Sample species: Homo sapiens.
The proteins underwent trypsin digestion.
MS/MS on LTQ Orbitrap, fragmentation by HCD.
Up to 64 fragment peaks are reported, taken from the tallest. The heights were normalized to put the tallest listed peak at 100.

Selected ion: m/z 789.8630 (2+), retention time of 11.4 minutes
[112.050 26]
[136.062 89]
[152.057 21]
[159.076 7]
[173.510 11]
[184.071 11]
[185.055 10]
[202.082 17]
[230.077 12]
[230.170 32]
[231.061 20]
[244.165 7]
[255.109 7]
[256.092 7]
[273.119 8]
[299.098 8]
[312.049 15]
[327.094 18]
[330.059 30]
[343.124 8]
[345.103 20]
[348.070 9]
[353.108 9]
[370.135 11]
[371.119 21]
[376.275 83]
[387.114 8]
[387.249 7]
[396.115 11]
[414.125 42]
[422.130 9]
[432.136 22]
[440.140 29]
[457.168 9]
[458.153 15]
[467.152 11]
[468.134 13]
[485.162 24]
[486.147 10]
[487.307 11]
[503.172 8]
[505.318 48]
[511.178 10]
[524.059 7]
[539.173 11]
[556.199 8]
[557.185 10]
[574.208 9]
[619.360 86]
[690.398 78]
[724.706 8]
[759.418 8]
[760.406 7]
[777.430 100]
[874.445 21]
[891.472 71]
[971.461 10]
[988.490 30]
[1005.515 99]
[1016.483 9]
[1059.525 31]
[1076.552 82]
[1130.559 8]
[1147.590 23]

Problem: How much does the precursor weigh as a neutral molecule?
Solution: Result 1577.711 Da; calc: (m/z − 1.00728) × 2.

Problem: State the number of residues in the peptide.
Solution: Residues: 13.

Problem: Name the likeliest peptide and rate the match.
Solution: DDNSAANNSANEK[+229.1629] (almost certain, 99%)

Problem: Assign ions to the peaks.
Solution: y1 376.275, y2 505.318, y3 619.360, y4 690.398, y5 777.430, y6 891.472, y7 1005.515, y8 1076.552, y9 1147.590, b2 231.061, b3 345.103, b4 432.136, b5 503.172, b6 574.208, y2-H2O 487.307, y5-H2O 759.418, y5-NH3 760.406, y6-NH3 874.445, y7-NH3 988.490, y8-NH3 1059.525, y9-NH3 1130.559, b3-H2O 327.094, b4-H2O 414.125, b5-H2O 485.162, b5-NH3 486.147, b6-H2O 556.199, b6-NH3 557.185, SA internal 159.076, NS-H2O internal 184.071, NS internal 202.082, DN internal 230.077, NSA-H2O internal 255.109, NSA internal 273.119, cleaved tag 230.170